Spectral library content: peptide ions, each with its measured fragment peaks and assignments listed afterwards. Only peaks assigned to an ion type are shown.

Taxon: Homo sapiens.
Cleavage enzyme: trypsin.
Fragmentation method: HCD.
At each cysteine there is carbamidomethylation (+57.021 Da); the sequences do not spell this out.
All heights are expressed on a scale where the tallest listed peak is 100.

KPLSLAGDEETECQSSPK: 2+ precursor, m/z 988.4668
```
101.07 : 6 Q immonium
129.10 : 68 y1-H2O
130.09 : 8 y1-NH3
147.11 : 24 y1
183.15 : 18 int. PL-CO
201.12 : 6 int. LS
208.14 : 4 b2-H2O
209.13 : 5 b2-NH3
211.14 : 15 int. PL
226.16 : 46 b2
244.17 : 93 y2
280.17 : 10 int. PLS-H2O
289.10 : 4 int. CQ
298.18 : 28 int. PLS
321.23 : 48 b3-H2O
322.21 : 5 b3-NH3
331.20 : 31 y3
339.24 : 45 b3
408.26 : 4 b4-H2O
411.26 : 11 int. PLSL
418.23 : 19 y4
426.27 : 20 b4
482.30 : 12 int. PLSLA
511.36 : 10 a5
521.34 : 12 b5-H2O
539.36 : 55 b5
546.29 : 5 y5
582.40 : 5 a6
592.38 : 5 b6-H2O
610.39 : 44 b6
667.41 : 9 b7
706.32 : 28 y6
782.44 : 33 b8
823.37 : 4 b15 2+
835.36 : 11 y7
911.48 : 5 b9
915.42 : 4 b17 2+
924.42 : 33 y17 2+
936.41 : 27 y8
979.46 : 100 parent-H2O 2+
1022.51 : 11 b10-H2O
1040.52 : 11 b10
1065.45 : 14 y9
1141.57 : 5 b11
1194.50 : 28 y10
1270.62 : 19 b12
1309.52 : 17 y11
1366.55 : 74 y12
1430.63 : 5 b13
1437.58 : 57 y13
1550.67 : 23 y14
1637.70 : 27 y15
1645.73 : 6 b15
1714.75 : 10 b16-H2O
1732.77 : 19 b16
1750.77 : 13 y16
1751.79 : 18 y16 13C
1847.83 : 11 y17
```
Confidence: 99%

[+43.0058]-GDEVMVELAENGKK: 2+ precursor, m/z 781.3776
```
102.06 : 12 E immonium
104.05 : 4 M immonium
129.10 : 81 y1-H2O
130.09 : 5 y1-NH3
147.11 : 9 y1
201.12 : 7 int. EV-CO
203.12 : 5 int. VM-CO
216.06 : 24 b2
229.12 : 8 int. EV
231.11 : 4 int. VM
243.13 : 4 int. EL
244.09 : 8 int. EN
245.08 : 19 int. DE
317.11 : 9 a3
327.10 : 4 b3-H2O
332.23 : 6 y3
344.15 : 5 int. DEV
345.10 : 100 b3
360.16 : 5 int. EVM
416.18 : 9 a4
426.16 : 6 b4-H2O
444.17 : 86 b4
446.27 : 14 y4
559.80 : 7 y10 2+
575.21 : 23 b5
575.32 : 11 y5
609.34 : 4 y11 2+
628.34 : 18 y6-H2O
646.35 : 22 y6
674.28 : 8 b6
741.43 : 6 y7-H2O
759.44 : 25 y7
772.87 : 5 parent-NH3 2+
803.33 : 4 b7
870.47 : 5 y8-H2O
871.46 : 5 y8-NH3
888.48 : 52 y8
987.55 : 51 y9
1100.58 : 4 y10-H2O
1101.57 : 5 y10-NH3
1118.59 : 68 y10
1217.66 : 12 y11
```
Confidence: 99%